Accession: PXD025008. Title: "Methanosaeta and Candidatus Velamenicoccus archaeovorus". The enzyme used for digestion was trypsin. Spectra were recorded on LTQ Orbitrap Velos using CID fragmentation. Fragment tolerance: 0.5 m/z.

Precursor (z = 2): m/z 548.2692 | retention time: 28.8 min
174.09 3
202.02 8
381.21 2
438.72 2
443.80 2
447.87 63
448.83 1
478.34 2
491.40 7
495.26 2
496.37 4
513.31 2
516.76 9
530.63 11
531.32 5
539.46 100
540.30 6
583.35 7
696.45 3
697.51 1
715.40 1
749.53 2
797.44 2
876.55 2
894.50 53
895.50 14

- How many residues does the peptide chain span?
  10 residues.

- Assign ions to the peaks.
  539.46 p-H2O++, 447.87 y8++, 894.50 y8+, 895.50 y8+ isotope, 202.02 b2+, 491.40 y9++, 174.09 a2+, 696.45 y6+, 495.26 b5-H2O+, 438.72 y8-H2O++, 513.31 b5+, 381.21 y3+, 697.51 y6+ isotope, 715.40 b7+

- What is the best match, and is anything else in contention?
  NSPTLSDYAK
Match confidence: 99%

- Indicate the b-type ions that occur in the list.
  b2, b5 and b7.

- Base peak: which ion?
  The signal at m/z 539.46 corresponds to p-H2O++, namely the whole peptide after loss of water.

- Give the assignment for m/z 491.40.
  m/z 491.40 = y9++; the last 9 residues (SPTLSDYAK), charge 2+.